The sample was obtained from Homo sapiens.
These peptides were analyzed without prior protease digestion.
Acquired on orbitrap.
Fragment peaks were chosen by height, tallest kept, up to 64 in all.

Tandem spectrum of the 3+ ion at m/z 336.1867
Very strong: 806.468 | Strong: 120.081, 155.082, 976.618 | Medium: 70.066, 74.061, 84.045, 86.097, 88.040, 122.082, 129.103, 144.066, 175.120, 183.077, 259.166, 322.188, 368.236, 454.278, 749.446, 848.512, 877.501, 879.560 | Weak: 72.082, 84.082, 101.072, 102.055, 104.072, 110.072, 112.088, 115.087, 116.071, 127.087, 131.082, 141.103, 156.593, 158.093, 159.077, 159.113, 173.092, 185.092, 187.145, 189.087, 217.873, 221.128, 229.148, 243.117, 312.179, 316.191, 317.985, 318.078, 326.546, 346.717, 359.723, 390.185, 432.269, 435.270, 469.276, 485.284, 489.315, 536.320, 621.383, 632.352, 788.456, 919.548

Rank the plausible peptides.
EAGGRTLFR
Conf.: confident, 99%

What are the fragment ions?
175.12	y1
322.19	y2
435.27	y3
536.32	y4
346.72	y5++
749.45	y6
806.47	y7
877.50	y8
158.09	y1-NH3
788.46	y7-H2O
183.08	b2-H2O
102.06	a1
173.09	a2
74.06	imm. T
84.05	imm. E-H2O
86.10	imm. L/I
112.09	imm. R-NH3
120.08	imm. F

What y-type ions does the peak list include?
y1, y2, y3, y4, y5, y6, y7 and y8.

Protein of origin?
WD repeat-containing protein 48 (WDR48, Q8TAF3), residues 519 to 527.

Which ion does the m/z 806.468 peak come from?
At m/z 806.468 the ion is y7, which denotes the last 7 residues (GGRTLFR), charge 1+.